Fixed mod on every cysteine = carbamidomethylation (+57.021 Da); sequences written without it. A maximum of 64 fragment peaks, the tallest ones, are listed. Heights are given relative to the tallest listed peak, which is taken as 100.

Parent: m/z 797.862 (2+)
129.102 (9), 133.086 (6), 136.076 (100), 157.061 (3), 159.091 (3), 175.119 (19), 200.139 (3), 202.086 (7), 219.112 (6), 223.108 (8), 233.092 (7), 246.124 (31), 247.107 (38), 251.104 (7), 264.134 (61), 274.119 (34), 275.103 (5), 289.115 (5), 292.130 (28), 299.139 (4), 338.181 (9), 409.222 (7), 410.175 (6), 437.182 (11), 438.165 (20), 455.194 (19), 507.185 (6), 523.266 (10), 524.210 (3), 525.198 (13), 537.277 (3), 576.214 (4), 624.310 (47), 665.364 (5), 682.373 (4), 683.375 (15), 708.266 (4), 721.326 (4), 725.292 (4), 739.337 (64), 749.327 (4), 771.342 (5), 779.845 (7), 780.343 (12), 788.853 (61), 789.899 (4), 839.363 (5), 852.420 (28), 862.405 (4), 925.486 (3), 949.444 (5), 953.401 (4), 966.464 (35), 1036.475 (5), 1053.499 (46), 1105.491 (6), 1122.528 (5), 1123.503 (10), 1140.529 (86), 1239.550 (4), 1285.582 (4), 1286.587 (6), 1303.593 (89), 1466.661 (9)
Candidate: QYYSSNIDTNAYR [0.99]
Modified residues: none | Monoisotopic mass: 1593.7059 Da | Explained intensity: 81% | Cleavages seen: 12 of 12 | Taxon: Drosophila melanogaster | Precursor neutral mass: 1593.709 Da | Stretches of unproven order: none
Labelled peaks:
175.119	y1
338.181	y2
409.222	y3
523.266	y4
624.310	y5
739.337	y6
852.420	y7
966.464	y8
1053.499	y9
1140.529	y10
1303.593	y11
1466.661	y12
292.130	b2
455.194	b3
721.326	y6-H2O
949.444	y8-NH3
1036.475	y9-NH3
1122.528	y10-H2O
1123.503	y10-NH3
1285.582	y11-H2O
274.119	b2-H2O
275.103	b2-NH3
437.182	b3-H2O
438.165	b3-NH3
524.210	b4-H2O
525.198	b4-NH3
725.292	b6-H2O
839.363	b7-NH3
953.401	b8-H2O
264.134	a2
788.853	precursor-H2O++
223.108	int YS-CO
233.092	int YS-H2O
251.104	int YS
289.115	int SSN
136.076	imm(Y)
1286.587	y11-H2O iso1

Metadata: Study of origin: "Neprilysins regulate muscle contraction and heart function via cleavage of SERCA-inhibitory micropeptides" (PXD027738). Taxon: Drosophila melanogaster. Experimental condition: material: third instar larvae; genotype: mef2-Gal4 > UAS-Nep4A::roGFP (muscle overexpression of GFP-tagged Nep4); treatment: bait: Nep4A::roGFP; extract: anti-GFP pull-down, on-bead tryptic digest. The peptides come from proteins digested with trypsin. What were the spectra measured on? Q Exactive.